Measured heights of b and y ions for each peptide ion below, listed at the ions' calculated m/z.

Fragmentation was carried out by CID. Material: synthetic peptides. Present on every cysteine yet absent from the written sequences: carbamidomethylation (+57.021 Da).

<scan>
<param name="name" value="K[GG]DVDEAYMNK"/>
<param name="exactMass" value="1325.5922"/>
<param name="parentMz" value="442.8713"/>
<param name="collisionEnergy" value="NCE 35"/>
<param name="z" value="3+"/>
<peak_mz>147.1128 261.1557 278.1334 286.6374 313.6520 351.1587 358.1721 378.1733 386.6772 392.1962 435.6867 457.2405 468.2089 485.2209 533.7291 542.7344 555.2595 572.2675 590.7506 626.2966 701.3101 755.3392 772.3472 935.4105</peak_mz>
<y>4 8 41 6 24 20 5 17 72 60 3 9 30 4 9 3 100 15 12 18 28 4 23 1</y>
<ion>"y1" "y2" "y4++" "b4++" "y5++" "b5++" "b2" "y6++" "b6++" "y3" "y7++" "b3" "b7++" "y8++" "b8++" "y9++" "y4" "b4" "b9++" "y5" "b5" "y6" "b6" "b7"</ion>
</scan>

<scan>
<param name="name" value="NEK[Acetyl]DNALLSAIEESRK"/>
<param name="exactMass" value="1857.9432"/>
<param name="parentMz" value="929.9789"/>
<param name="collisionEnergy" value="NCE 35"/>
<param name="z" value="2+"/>
<peak_mz>390.2459 414.1983 514.2563 516.7878 519.2885 529.2253 549.7749 608.8484 643.2682 648.3311 665.8699 670.8383 714.3053 723.3834 735.3596 761.4152 808.4361 827.3893 832.4523 856.9261 872.9574 919.4843 940.4734 1027.5055 1032.5684 1098.5426 1145.6525 1211.6266 1216.6896 1330.7325 1340.6692 1445.7594 1469.7118 1556.7439 1615.8650 1712.8450</peak_mz>
<y>15 14 1 2 20 14 1 3 6 52 13 1 26 4 3 26 62 14 39 7 13 100 6 7 81 4 52 9 22 69 8 29 4 2 6 3</y>
<ion>"y3" "b3" "b9++" "y9++" "y4" "b4" "b10++" "y11++" "b5" "y5" "y12++" "b12++" "b6" "y13++" "b13++" "y6" "y14++" "b7" "y7" "b15++" "y15++" "y8" "b8" "b9" "y9" "b10" "y10" "b11" "y11" "y12" "b12" "y13" "b13" "b14" "y14" "b15"</ion>
</scan>

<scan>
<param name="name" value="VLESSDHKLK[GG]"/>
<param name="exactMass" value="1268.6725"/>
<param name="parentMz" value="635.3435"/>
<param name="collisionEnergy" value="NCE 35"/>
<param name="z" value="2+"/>
<peak_mz>213.1598 261.1557 342.2024 374.2398 377.7140 421.2299 429.2344 448.7273 464.7460 502.3347 505.2693 516.2664 529.2673 585.8093 639.3937 754.4206 768.3522 841.4526 896.4472 928.4847 1009.5313 1057.5272</peak_mz>
<y>28 69 11 40 3 6 7 1 74 46 2 7 100 96 12 24 15 33 42 67 50 53</y>
<ion>"b2" "y1" "b3" "y2" "y5++" "y6++" "b4" "b8++" "y7++" "y3" "b9++" "b5" "y8++" "y9++" "y4" "y5" "b7" "y6" "b8" "y7" "b9" "y8"</ion>
</scan>

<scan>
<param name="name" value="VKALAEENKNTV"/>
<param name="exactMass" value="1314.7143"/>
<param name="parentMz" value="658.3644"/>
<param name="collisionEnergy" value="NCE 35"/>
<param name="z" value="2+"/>
<peak_mz>219.1339 228.1707 299.2078 412.2918 461.2718 483.3289 509.2642 544.7828 549.3011 575.3148 599.8250 608.8303 612.3715 704.3574 741.4141 833.4000 855.4570 904.4371 983.5520 1017.5211 1088.5582 1097.5950</peak_mz>
<y>2 7 4 11 3 13 1 4 24 10 100 19 13 8 10 19 7 21 18 10 30 7</y>
<ion>"y2" "b2" "b3" "b4" "y4" "b5" "y9++" "y10++" "b10++" "y5" "b11++" "y11++" "b6" "y6" "b7" "y7" "b8" "y8" "b9" "y9" "y10" "b10"</ion>
</scan>

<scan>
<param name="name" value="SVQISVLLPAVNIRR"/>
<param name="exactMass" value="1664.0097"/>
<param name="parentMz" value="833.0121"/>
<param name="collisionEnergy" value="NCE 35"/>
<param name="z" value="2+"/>
<peak_mz>315.1663 331.2201 413.2563 428.2504 444.3041 469.7983 515.2824 526.3404 558.3470 575.8746 614.3508 619.3906 657.4155 675.9326 727.4349 728.4526 739.9619 745.9563 789.4961 825.5054 840.5189 937.5717 938.5894 1008.6088 1051.6735 1107.6772 1150.7419 1221.7201 1237.7739 1334.8042 1350.8580 1490.9053</peak_mz>
<y>19 1 13 11 5 8 6 10 6 8 8 17 5 21 17 12 14 7 18 100 6 2 26 2 26 1 11 21 18 6 5 30</y>
<ion>"b3" "y2" "y7++" "b4" "y3" "y8++" "b5" "y9++" "y4" "y10++" "b6" "y11++" "y5" "y12++" "b7" "y6" "y13++" "b14++" "y14++" "y7" "b8" "b9" "y8" "b10" "y9" "b11" "y10" "b12" "y11" "b13" "y12" "b14"</ion>
</scan>

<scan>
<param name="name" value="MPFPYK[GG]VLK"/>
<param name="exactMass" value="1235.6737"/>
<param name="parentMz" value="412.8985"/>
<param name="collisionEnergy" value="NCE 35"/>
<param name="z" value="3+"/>
<peak_mz>147.1128 229.1005 260.1969 301.2052 359.2653 376.1689 382.7369 431.2633 439.7151 473.2217 489.2493 504.7975 545.7913 553.3239 601.4032 636.2850 861.5193 878.4229</peak_mz>
<y>10 2 17 3 25 10 2 10 21 9 8 21 22 100 8 9 4 2</y>
<ion>"y1" "b2" "y2" "y4++" "y3" "b3" "y5++" "y6++" "b6++" "b4" "b7++" "y7++" "b8++" "y8++" "y4" "b5" "y6" "b6"</ion>
</scan>

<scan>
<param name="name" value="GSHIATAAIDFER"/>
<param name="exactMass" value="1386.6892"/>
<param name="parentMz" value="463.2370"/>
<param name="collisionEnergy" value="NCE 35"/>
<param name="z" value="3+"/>
<peak_mz>175.1190 283.6321 304.1616 319.6665 340.1741 355.1850 375.6927 395.2037 411.2112 411.7271 451.2299 469.2405 542.7747 566.2569 567.2885 607.2960 638.3256 679.3409 709.3628 750.3781 822.4468</peak_mz>
<y>4 6 6 5 40 39 16 2 3 67 36 3 7 100 33 5 12 25 59 4 3</y>
<ion>"y1" "y4++" "y2" "b7++" "y5++" "b8++" "y6++" "b4" "y7++" "b9++" "y3" "b10++" "b11++" "y4" "b6" "b12++" "b7" "y5" "b8" "y6" "b9"</ion>
</scan>

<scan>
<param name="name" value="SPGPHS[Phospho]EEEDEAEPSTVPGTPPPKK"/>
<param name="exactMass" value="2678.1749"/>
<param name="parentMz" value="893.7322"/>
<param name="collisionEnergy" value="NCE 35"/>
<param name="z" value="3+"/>
<peak_mz>334.2105 339.1663 372.2605 386.6367 411.2476 451.1580 469.3133 515.6793 554.8217 566.3661 573.1928 603.3481 637.7141 643.2236 667.4138 673.2327 703.3879 724.4352 737.7539 767.9092 772.2662 786.2803 821.4880 829.7963 920.5564 929.8544 954.4653 1018.9866 1021.6041 1030.3513 1102.4857 1108.6361 1145.3783 1154.4681 1171.0153 1205.6888 1248.0524 1267.0420 1274.4209 1334.7314 1345.4580 1405.7686 1474.5006</peak_mz>
<y>1 3 2 3 4 2 5 4 1 28 7 45 4 5 2 8 4 5 13 3 3 3 100 7 15 6 1 4 6 3 2 4 6 1 2 38 3 1 3 2 6 1 25</y>
<ion>"y6++" "b4" "y3" "b7++" "y8++" "b8++" "y4" "b9++" "y11++" "y5" "b10++" "y12++" "b11++" "b6" "y6" "b12++" "y14++" "y7" "b13++" "y15++" "b7" "b14++" "y8" "b15++" "y9" "b17++" "y18++" "y19++" "y10" "b9" "y20++" "y11" "b10" "b22++" "y21++" "y12" "y23++" "b24++" "b11" "y13" "b12" "y14" "b13"</ion>
</scan>